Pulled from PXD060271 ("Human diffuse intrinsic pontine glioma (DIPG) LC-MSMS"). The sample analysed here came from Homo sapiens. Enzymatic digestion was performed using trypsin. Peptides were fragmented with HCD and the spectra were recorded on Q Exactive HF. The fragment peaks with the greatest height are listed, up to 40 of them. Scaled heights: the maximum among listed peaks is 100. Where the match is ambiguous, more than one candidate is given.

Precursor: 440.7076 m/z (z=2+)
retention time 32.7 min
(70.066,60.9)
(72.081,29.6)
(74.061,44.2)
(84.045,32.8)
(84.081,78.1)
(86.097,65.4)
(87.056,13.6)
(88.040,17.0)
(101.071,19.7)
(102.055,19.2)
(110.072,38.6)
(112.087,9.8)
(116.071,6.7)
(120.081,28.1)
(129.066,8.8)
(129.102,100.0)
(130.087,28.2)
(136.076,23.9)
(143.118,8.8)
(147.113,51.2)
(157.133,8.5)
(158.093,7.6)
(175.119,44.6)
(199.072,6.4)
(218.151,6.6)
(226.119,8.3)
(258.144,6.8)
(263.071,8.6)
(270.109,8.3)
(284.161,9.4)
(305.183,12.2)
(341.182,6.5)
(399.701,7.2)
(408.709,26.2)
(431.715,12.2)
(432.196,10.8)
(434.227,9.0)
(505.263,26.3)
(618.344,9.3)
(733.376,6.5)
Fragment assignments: 147.113 -> y1 +K; 218.151 -> y2 +A; 305.183 -> y3 +S; 434.227 -> y4 +E; 505.263 -> y5 +A; 618.344 -> y6 +L; 733.376 -> y7 +D; 263.071 -> b2 +M[Oxidation]D; 129.102 -> y1-H2O; 130.087 -> y1-NH3; 199.072 -> b2-CH4SO; 408.709 -> p-CH4SO++; 432.196 -> p-NH3++; 84.045 -> imm. E-H2O; 84.081 -> imm. K-NH3; 86.097 -> imm. L/I; 88.040 -> imm. D; 102.055 -> imm. E
Matches:
1. M[Oxidation]DLAESAK | 99%
Modified residues: oxidation on M1
Calculated monoisotopic mass: 879.4008 Da
Cleavages seen: 7 of 7
Source protein: Elongator complex protein 4 (ELP4, Q96EB1)
Protein's organism: Homo sapiens
Stretches of unproven order: none